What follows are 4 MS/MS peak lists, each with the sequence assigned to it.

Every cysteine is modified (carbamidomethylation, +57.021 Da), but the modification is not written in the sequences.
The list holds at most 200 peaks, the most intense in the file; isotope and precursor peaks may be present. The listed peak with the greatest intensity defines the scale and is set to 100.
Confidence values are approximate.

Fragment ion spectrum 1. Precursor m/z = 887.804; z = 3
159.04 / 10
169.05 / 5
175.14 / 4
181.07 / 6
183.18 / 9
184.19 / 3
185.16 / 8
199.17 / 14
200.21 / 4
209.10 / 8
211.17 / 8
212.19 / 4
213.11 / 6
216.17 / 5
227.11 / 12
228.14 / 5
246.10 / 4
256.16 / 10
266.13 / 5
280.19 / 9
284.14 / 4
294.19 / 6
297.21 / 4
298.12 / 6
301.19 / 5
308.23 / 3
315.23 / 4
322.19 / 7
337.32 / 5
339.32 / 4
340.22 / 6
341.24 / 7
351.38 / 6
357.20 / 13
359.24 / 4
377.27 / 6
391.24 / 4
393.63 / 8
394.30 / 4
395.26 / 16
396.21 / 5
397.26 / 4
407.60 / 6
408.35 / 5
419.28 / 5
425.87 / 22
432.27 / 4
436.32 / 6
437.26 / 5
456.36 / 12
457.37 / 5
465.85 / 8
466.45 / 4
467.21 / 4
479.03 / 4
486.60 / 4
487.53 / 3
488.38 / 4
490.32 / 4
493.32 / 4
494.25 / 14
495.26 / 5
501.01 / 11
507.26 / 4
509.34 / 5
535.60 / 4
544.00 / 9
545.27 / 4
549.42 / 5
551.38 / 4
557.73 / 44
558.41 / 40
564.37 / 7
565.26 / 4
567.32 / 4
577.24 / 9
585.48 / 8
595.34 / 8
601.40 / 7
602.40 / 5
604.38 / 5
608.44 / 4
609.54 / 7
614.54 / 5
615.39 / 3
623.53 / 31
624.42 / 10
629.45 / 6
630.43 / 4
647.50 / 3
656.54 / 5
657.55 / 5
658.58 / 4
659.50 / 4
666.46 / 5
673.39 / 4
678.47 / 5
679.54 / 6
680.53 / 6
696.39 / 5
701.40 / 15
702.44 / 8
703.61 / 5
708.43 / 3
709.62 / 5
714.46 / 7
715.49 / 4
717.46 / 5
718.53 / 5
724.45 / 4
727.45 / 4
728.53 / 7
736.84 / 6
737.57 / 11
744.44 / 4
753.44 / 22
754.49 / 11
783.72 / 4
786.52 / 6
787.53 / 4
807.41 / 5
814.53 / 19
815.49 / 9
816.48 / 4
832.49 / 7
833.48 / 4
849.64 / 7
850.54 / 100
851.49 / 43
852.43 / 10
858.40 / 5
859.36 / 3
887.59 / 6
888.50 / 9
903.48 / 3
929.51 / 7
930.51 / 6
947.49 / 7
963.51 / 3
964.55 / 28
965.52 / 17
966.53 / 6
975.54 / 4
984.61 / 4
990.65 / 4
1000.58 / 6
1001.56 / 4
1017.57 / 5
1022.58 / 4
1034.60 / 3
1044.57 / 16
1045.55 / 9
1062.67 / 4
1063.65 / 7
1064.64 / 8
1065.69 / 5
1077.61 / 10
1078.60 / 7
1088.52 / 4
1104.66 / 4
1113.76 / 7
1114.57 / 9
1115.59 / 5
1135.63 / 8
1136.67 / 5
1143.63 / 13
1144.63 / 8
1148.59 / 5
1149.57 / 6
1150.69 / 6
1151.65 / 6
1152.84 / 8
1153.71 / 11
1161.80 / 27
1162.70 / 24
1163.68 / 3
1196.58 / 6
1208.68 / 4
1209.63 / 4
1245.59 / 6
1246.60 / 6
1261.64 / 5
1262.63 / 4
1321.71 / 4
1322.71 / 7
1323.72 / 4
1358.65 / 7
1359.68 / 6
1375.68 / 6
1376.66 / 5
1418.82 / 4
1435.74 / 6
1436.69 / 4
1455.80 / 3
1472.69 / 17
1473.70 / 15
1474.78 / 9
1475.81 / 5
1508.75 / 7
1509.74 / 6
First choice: EPLPPIQQHIWNMLNPPAEVTTK[Label:13C(6)15N(2)] (prob. 99%)
Modified residues: a heavy SILAC label on K23; Chemical formula: C115[13C]6H189N29[15N]2O34S; Organism: Homo sapiens
Interpreted peaks:
ion	m/z
y8	850.54
y8 M+1	851.49
y9	964.55
y20(2+)	1161.80
y7	753.44
y8(2+)	425.87
y9 M+1	965.52
a2	199.17
y3	357.20
y4	456.36
b2	227.11
b10	1153.71
y7 M+1	754.49
imm W	159.04
y10	1077.61
y2	256.16
b10(2+)	577.24
b2-H2O	209.10
y20-H2O(2+) or b20(2+)	1152.84
y10 M+1	1078.60
y13	1508.75
y13 M+1	1509.74
y4 M+1	457.37
y11	1208.68
b8	903.48
b6	647.50

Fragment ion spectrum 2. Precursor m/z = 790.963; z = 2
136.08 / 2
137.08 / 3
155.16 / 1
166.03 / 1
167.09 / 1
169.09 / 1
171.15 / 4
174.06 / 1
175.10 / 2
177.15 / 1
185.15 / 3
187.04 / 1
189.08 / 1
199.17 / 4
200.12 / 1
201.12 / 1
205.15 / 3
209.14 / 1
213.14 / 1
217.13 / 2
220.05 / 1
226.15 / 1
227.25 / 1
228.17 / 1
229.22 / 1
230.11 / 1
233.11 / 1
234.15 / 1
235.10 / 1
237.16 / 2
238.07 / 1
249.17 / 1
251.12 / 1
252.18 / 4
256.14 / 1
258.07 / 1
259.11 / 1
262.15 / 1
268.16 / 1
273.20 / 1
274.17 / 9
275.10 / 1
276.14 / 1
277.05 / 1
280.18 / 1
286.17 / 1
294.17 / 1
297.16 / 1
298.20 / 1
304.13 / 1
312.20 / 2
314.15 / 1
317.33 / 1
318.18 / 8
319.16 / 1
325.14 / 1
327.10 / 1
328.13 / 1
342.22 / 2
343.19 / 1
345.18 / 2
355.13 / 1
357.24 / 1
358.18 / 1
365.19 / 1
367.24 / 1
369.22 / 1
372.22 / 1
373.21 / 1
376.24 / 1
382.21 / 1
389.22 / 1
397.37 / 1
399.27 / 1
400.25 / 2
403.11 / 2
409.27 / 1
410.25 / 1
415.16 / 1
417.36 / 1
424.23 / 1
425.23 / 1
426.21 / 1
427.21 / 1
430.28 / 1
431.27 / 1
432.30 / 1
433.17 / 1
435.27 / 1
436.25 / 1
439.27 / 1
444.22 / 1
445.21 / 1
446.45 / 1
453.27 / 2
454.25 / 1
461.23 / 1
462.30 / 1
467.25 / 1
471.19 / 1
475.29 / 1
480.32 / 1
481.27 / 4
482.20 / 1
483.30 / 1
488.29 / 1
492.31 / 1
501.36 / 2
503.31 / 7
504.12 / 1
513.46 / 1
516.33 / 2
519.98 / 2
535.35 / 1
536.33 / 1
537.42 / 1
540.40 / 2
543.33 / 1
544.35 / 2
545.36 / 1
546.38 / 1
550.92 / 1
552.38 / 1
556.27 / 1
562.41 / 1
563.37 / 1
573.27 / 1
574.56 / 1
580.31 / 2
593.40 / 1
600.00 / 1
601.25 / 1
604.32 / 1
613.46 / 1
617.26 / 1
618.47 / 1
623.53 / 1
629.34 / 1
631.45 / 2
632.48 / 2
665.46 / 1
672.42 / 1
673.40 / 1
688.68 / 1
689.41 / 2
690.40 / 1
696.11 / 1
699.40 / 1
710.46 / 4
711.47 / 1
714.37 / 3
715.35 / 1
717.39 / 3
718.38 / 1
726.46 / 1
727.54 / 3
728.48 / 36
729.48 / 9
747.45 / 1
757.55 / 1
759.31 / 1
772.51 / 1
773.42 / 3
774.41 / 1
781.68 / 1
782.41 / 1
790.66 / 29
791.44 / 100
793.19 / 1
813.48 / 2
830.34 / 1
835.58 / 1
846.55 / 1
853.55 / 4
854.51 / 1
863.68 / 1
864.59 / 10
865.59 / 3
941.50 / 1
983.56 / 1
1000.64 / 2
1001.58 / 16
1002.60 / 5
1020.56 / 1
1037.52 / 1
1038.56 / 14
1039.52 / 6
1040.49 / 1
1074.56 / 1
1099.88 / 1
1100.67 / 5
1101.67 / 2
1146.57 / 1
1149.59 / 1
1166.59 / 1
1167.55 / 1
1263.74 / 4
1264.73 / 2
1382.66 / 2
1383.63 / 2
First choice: GFIYVHK[Label:13C(6)15N(2)]PPVHIR[Label:13C(6)15N(4)] (prob. 99%)
Modified residues: a heavy SILAC label on K7 and a heavy SILAC label on R13; Chemical formula: C64[13C]12H115N15[15N]6O15; Organism: Homo sapiens
Interpreted peaks:
ion	m/z
y6	728.48
y8	1001.58
y7	864.59
y6 M+1	729.48
b3	318.18
y9	1100.67
y8 M+1	1002.60
b4	481.27
y6-H2O	710.46
b7	853.55
y10	1263.74
y1	185.15
b2	205.15
y7 M+1	865.59
b6	717.39
imm Y	136.08
y9 M+1	1101.67
y4-H2O	516.33
a4	453.27
b5	580.31
y5	631.45
y10 M+1	1264.73
b7 M+1	854.51
a2	177.15
y2	298.20
a5	552.38
b4 M+1	482.20
y3	435.27
b6 M+1	718.38
y6-H2O M+1	711.47
b5-H2O	562.41
y2-H2O	280.18

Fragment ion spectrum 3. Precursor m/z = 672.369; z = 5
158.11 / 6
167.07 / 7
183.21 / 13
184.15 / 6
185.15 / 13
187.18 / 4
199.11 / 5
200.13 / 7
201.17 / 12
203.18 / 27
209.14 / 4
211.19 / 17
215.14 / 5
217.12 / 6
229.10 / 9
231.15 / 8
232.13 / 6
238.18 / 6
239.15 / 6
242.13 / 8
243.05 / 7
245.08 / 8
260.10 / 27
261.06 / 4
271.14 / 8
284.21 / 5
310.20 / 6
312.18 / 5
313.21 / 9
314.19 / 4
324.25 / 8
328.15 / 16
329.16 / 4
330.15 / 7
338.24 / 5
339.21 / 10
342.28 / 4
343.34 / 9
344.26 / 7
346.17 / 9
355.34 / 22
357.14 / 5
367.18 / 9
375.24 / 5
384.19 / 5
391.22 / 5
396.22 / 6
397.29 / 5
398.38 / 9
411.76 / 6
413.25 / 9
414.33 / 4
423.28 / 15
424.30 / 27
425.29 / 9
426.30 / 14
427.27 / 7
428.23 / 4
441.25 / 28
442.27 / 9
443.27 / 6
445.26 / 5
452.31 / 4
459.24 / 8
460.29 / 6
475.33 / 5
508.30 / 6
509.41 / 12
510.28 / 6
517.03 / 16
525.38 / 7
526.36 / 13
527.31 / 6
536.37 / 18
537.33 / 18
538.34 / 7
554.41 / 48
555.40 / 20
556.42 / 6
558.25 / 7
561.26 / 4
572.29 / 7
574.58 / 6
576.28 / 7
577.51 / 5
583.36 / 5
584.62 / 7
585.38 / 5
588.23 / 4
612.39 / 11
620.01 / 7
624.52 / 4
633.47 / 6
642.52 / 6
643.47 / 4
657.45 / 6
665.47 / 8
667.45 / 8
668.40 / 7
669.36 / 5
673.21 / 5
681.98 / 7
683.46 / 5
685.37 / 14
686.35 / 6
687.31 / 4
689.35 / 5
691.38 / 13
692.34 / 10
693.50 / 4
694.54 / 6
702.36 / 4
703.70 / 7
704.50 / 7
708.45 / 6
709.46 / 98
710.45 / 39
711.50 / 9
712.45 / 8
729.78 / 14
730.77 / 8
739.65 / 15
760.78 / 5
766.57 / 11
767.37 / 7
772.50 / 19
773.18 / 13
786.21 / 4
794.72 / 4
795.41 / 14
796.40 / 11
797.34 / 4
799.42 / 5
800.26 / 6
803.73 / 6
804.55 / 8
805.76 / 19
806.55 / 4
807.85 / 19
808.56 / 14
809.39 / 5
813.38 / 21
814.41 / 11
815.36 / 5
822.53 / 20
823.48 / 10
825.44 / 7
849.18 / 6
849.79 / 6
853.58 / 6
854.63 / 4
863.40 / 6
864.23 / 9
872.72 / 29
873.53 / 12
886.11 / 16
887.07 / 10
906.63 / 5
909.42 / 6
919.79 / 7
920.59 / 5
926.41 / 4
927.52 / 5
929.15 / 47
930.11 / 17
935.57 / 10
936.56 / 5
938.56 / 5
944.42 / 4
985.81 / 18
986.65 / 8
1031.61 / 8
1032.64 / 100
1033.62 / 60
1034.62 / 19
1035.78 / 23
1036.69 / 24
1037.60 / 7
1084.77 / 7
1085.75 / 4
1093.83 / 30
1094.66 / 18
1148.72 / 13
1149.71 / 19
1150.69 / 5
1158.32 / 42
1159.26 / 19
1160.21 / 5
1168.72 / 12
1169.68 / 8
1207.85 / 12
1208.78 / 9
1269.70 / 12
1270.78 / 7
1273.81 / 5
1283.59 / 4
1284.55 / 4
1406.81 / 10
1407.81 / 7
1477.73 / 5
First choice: QAALGIMQMVEDTLIEHAHTK[Label:13C(6)15N(2)]PLLPSQLVR[Label:13C(6)15N(4)] (prob. 99%)
Modified residues: a heavy SILAC label on K21 and a heavy SILAC label on R30; Chemical formula: C135[13C]12H247N35[15N]6O43S2; Organism: Homo sapiens
Interpreted peaks:
ion	m/z
y9	1032.64
y6	709.46
y9 M+1	1033.62
b6	554.41
y16(2+)	929.15
y20(2+)	1158.32
y6 M+1	710.45
y19(2+)	1093.83
y15(2+) or b16(2+)	872.72
b5	441.25
y6(2+)	355.34
b8	813.38
b6 M+1	555.40
y7	822.53
b15(2+) or y14(2+)	807.85
y17(2+)	985.81
b6-H2O	536.37
y9(2+)	517.03
y13(2+)	739.65
b5-H2O	423.28
y19(3+)	729.78
b7	685.37
b8-H2O	795.41
y1	185.15
a6	526.36
y6-H2O or y18(3+)	691.38
y21(2+)	1207.85
y10	1168.72
y11 or b12-H2O	1269.70
y5	612.39
b8 M+1	814.41
y8	935.57
y12	1406.81
y7 M+1	823.48
a5	413.25
b5 M+1	442.27
b4-NH3	367.18
y7-H2O	804.55
b3	271.14
y10 M+1	1169.68
y12 M+1	1407.81
b2	200.13
y4	525.38
b7 M+1	686.35
y8 M+1	936.56
y2	284.21
b4	384.19
b9	944.42

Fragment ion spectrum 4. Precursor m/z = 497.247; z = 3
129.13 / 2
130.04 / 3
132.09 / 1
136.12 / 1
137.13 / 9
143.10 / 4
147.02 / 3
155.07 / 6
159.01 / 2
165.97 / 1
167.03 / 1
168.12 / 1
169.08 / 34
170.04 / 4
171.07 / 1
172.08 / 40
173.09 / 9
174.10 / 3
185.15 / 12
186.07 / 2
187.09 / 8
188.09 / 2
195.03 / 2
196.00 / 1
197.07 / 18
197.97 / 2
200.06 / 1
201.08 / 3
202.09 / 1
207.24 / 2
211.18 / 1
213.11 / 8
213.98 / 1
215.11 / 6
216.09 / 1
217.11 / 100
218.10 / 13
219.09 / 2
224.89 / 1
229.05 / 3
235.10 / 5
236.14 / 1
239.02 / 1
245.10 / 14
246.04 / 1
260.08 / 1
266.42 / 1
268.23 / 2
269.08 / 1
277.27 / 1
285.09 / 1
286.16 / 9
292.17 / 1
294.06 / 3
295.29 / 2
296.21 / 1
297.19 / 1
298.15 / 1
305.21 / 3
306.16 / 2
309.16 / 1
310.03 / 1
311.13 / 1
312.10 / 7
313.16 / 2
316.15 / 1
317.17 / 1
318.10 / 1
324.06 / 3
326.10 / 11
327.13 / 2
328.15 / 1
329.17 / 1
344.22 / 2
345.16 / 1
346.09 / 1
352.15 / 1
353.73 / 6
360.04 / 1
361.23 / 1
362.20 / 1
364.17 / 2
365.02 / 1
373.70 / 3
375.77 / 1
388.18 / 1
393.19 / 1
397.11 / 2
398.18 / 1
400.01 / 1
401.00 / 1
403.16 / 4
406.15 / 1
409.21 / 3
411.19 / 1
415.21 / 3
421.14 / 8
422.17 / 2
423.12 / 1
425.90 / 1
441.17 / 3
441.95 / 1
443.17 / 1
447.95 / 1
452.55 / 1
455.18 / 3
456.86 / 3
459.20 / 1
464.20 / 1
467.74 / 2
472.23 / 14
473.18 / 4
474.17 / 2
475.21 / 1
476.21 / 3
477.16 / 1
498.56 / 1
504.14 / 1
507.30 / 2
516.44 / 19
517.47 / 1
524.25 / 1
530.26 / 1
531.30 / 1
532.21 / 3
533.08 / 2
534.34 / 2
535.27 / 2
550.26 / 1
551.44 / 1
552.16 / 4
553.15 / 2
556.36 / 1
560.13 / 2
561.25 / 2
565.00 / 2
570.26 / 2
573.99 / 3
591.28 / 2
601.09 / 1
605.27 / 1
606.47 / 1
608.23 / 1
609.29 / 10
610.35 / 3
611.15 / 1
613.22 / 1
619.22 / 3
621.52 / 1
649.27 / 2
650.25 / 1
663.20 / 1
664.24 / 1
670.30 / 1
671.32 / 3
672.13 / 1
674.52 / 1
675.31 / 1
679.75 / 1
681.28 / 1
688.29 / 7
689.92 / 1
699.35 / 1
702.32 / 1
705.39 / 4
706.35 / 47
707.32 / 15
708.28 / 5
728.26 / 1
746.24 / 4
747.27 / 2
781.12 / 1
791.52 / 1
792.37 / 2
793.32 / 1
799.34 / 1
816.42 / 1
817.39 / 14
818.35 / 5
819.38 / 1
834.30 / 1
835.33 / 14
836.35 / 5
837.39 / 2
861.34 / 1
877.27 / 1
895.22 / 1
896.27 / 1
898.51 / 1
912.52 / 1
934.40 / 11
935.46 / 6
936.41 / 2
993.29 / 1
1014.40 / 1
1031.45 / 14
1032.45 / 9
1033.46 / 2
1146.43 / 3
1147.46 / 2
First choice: MIVDPVEPHGEMK[Label:13C(6)15N(2)] (prob. 99%)
Modified residues: a heavy SILAC label on K13; Chemical formula: C58[13C]6H104N14[15N]2O20S2; Organism: Homo sapiens
Interpreted peaks:
ion	m/z
a2	217.11
y6	706.35
y9(2+)	516.44
y6 M+1	707.32
b2	245.10
y4	472.23
y7	835.33
y7-H2O	817.39
y9	1031.45
b3-H2O	326.10
y8	934.40
y5	609.29
y2	286.16
y1-H2O	137.13
y9 M+1	1032.45
y6-H2O	688.29
y6(2+)	353.73
y1	155.07
y8 M+1	935.46
y7 M+1	836.35
y4 M+1	473.18
y10(2+)	573.99
y5 M+1	610.35
y4-NH3	455.18
y10	1146.43
y3	415.21
y10 M+1	1147.46

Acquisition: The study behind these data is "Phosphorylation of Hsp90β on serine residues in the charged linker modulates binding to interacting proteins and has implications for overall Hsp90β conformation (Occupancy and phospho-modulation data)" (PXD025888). Source organism: Homo sapiens. MS used: Orbitrap Fusion. Expect fragment mass errors of up to 0.5 m/z.